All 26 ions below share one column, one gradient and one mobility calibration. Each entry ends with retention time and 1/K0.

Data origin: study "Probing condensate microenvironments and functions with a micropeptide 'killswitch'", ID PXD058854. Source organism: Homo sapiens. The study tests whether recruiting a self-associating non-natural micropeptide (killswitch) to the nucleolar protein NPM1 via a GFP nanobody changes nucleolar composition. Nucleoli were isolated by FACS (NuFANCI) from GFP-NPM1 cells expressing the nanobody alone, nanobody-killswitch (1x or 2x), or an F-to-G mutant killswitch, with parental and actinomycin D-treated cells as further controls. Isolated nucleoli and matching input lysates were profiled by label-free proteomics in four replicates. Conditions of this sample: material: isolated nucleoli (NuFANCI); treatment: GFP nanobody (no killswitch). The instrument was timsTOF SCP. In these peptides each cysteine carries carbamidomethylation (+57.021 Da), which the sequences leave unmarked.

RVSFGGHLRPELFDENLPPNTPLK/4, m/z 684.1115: 40.6 min, 1/K0 0.943
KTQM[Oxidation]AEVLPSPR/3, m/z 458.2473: 18.5 min, 1/K0 0.806
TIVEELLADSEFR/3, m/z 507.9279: 54.7 min, 1/K0 0.801
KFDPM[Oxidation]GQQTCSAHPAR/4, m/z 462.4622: 16.5 min, 1/K0 0.773
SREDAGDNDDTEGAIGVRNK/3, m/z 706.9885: 13.7 min, 1/K0 0.939
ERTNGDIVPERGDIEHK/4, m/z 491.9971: 16.0 min, 1/K0 0.770
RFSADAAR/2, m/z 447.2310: 11.4 min, 1/K0 0.802
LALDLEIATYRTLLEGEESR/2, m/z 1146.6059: 55.1 min, 1/K0 1.348
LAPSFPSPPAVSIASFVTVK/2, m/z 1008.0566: 58.4 min, 1/K0 1.204
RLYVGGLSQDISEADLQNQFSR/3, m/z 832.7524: 42.9 min, 1/K0 0.956
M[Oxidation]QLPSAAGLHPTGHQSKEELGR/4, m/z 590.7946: 21.0 min, 1/K0 0.882
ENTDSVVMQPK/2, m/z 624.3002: 18.4 min, 1/K0 0.924
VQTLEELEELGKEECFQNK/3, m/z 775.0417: 42.4 min, 1/K0 0.896
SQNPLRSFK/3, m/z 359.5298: 19.9 min, 1/K0 0.654
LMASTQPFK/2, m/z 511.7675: 25.1 min, 1/K0 0.823
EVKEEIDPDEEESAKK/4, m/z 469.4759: 14.7 min, 1/K0 0.772
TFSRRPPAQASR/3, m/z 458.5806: 11.3 min, 1/K0 0.829
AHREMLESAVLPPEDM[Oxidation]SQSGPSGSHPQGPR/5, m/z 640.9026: 26.0 min, 1/K0 0.892
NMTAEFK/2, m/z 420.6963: 18.8 min, 1/K0 0.770
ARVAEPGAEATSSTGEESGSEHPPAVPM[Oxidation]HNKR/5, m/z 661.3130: 15.4 min, 1/K0 0.907
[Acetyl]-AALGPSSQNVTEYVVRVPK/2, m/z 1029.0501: 43.8 min, 1/K0 1.270
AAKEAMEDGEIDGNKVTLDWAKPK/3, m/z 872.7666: 32.4 min, 1/K0 1.073
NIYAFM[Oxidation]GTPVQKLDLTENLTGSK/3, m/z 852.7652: 45.6 min, 1/K0 0.961
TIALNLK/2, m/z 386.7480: 29.5 min, 1/K0 0.730
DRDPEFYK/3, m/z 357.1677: 16.4 min, 1/K0 0.677
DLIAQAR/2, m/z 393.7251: 19.2 min, 1/K0 0.763